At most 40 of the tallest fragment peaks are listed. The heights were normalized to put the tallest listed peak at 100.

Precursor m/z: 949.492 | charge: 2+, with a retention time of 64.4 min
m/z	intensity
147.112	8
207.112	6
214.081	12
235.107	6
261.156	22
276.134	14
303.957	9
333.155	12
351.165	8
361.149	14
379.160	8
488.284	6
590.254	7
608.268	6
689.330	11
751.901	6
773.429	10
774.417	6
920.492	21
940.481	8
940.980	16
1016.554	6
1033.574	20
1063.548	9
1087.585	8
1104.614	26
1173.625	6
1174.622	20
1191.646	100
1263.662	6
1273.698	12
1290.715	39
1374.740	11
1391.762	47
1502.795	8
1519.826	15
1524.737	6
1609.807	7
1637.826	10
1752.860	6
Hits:
1) GSSFQTVSALFRENLNK, almost certain, 99%
Modifications: none; Monoisotopic mass: 1896.9694 Da; Backbone bonds with an ion: 12 of 16; Order not fixed by the main ion series: G1-F4, R12-E13
Assigned peaks:
y10 1191.646
y12 1391.762
y11 1290.715
y9 1104.614
y2 261.156
y7 920.492
y10-NH3 1174.622
y8 1033.574
precursor-NH3(2+) 940.980
y13 1519.826
b4-H2O 361.149
internal-FQ 276.134
b3-H2O 214.081
y11-NH3 1273.698
y12-NH3 1374.740
b7-H2O 689.330
y6 773.429
b15 1637.826
y1 147.112
a4 351.165
precursor-H2O(2+) 940.481
b4 379.160
y13-NH3 1502.795
y9-NH3 1087.585
b6-H2O 590.254
internal-SF-CO 207.112
b14 1524.737
b6 608.268
internal-SF 235.107
y10-H2O 1173.625
y8-NH3 1016.554
y4 488.284
y13-NH3(2+) 751.901

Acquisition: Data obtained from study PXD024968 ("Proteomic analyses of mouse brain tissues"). Sample from Mus musculus. Digestion of the proteins employed trypsin. Instrument: Q Exactive HF, HCD.